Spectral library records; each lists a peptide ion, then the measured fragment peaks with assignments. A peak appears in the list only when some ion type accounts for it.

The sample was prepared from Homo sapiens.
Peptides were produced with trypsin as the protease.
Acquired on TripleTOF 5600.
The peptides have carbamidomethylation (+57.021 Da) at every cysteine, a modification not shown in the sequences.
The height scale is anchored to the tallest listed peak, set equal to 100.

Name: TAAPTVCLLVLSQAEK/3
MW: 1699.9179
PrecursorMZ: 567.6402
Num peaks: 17
84.079 29 imm. K-NH3
86.095 94 imm. L/I
244.125 36 b3+
416.173 29 int SQAE
474.235 29 int TVCL
523.292 35 b6-H2O+
541.293 52 b6+
562.286 100 y5+
675.370 77 y6+
701.335 35 b7+
729.394 32 y13++
764.918 46 y14++
774.426 99 y7+
814.415 65 b8+
887.508 75 y8+
909.482 32 b9-H2O+
927.488 46 b9+
Match probability: 0.99